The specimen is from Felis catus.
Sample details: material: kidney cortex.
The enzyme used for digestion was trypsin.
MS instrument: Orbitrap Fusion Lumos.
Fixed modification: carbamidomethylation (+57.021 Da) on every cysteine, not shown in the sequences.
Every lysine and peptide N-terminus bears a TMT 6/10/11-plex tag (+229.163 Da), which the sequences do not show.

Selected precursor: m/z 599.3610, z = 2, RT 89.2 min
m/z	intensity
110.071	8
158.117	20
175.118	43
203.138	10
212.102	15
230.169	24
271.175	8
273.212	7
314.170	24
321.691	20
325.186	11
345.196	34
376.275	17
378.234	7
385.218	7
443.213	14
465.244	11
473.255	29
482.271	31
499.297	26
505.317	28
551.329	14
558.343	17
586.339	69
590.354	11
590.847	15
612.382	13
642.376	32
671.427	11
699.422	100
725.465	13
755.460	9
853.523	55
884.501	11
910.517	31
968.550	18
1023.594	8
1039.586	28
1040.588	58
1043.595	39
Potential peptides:
1. DQLLPNLR 99%
PTMs: only the fixed ones; Monoisotopic mass: 1196.7080 Da; Error: -0.5 ppm; From protein: Pterin-4-alpha-carbinolamine dehydratase (RAB7A, A0ABI7XPK8); Protein positions: 103-110; Order not fixed by the main ion series: P5-N6
Peaks accounted for: y1 175.118; y4 499.297; y5 612.382; y6 725.465; y7 853.523; b1 345.196; b2 473.255; b3 586.339; b4 699.422; b6 910.517; b7 1023.594; y2-NH3 271.175; y3-NH3 385.218; y4-NH3 482.271; a3 558.343; a4 671.427; precursor-H2O^2+ 590.354; precursor-NH3^2+ 590.847; internal-PN 212.102; internal-LPN 325.186; tag ion 230.169